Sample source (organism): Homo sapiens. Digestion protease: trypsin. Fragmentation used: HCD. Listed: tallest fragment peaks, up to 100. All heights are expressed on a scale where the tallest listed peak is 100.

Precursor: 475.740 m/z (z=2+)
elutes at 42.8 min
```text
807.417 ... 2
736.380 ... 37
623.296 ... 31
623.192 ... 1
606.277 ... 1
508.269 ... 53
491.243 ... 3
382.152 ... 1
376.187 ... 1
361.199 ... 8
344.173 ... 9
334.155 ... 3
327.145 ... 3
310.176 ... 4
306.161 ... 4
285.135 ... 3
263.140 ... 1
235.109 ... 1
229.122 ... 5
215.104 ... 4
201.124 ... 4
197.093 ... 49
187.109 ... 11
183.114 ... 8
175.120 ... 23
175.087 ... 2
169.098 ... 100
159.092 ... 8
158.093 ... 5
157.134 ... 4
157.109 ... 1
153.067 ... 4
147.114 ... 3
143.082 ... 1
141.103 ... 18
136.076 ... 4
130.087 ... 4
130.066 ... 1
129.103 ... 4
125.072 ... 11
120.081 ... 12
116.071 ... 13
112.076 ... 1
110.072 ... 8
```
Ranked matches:
1. (+42.01)-TALDFWR (prob. 99%)
PTMs: acetylation on the N-terminus
Molecular formula: C45H63N11O12
Theoretical neutral mass: 949.4658 Da
Protein: Torsin-1B (TOR1B, O14657)
Location: 224-230
Neutral mass: 949.465 Da
Fragment matches: 116.071: a1 | 120.081: immonium F | 157.109: y1-H2O | 158.093: y1-NH3 | 159.092: immonium W | 175.120: y1 | 187.109: a2 | 197.093: b2-H2O | 215.104: b2 | 306.161: internal FW-CO | 310.176: b3-H2O | 334.155: internal FW | 344.173: y2-NH3 | 361.199: y2 | 376.187: internal LDF | 491.243: y3-NH3 | 508.269: y3 | 623.296: y4 | 736.380: y5 | 807.417: y6